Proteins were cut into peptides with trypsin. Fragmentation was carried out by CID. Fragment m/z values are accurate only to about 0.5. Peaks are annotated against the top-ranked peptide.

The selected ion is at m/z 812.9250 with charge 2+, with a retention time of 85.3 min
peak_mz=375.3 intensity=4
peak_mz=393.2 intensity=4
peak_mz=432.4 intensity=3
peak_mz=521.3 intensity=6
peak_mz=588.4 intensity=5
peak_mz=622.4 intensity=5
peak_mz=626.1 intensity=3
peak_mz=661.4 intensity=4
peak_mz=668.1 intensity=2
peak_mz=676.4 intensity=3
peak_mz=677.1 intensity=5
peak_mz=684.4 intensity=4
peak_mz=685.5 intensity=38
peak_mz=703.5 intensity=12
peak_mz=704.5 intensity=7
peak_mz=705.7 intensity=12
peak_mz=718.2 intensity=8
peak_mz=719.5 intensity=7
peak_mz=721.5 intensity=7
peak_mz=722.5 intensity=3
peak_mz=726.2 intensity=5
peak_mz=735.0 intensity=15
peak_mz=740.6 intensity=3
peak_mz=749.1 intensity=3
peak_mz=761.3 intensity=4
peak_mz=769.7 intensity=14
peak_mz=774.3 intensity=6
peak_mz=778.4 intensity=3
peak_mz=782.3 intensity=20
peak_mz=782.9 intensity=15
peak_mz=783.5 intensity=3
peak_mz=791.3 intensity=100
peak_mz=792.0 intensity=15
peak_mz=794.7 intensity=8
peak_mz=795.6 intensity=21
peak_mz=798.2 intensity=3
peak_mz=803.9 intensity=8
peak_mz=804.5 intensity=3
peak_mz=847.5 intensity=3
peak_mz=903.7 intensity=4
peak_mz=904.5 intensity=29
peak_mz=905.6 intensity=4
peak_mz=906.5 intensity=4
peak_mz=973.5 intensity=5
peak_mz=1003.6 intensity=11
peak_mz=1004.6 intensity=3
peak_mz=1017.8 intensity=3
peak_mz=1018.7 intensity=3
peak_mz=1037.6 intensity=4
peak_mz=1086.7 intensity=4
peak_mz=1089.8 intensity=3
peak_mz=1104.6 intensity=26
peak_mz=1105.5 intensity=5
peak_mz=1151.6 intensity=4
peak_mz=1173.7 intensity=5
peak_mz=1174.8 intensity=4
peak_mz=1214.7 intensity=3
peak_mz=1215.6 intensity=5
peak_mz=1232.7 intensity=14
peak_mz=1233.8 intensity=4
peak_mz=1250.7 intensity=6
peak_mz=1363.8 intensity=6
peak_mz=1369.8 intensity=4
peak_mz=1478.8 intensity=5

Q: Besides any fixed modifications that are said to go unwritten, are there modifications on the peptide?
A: Yes. On the peptide: carbamylation on the N-terminus.

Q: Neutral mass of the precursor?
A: (m/z − 1.00728) × 2 = 1623.835 Da.

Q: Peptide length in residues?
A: 14 amino acid residues.

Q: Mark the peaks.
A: 588.4 (y5), 719.5 (y6 +M), 847.5 (y7 +Q), 904.5 (y8 +G), 1003.6 (y9 +V), 1104.6 (y10 +T), 1232.7 (y11 +Q), 1369.8 (y12 +H), 685.5 (y12++), 735.0 (y13++ +V), 393.2 (b3 +(+43.01)-LVH), 521.3 (b4 +Q), 622.4 (b5 +T), 721.5 (b6 +V), 778.4 (b7 +G), 906.5 (b8 +Q), 1037.6 (b9 +M), 1151.6 (b10 +N), 1250.7 (b11 +V), 1363.8 (b12 +I), 1478.8 (b13 +D), 1214.7 (y11-H2O), 1215.6 (y11-NH3), 703.5 (b6-H2O), 722.5 (b6 iso1), 905.6 (y8 iso1), 1004.6 (y9 iso1), 1105.5 (y10 iso1)

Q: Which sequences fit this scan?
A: (+43.01)-LVHQTVGQMNVIDK
Confidence in the match: probable
Lower-ranked matches: n/a

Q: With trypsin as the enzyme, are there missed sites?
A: Missed sites: 0.

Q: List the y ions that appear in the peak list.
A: y5, y6, y7, y8, y9, y10, y11, y12 and y13.

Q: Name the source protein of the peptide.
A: Methyl-accepting chemotaxis protein McpA (mcpA, P39214), residues 444 to 457.

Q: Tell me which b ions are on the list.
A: b3, b4, b5, b6, b7, b8, b9, b10, b11, b12 and b13.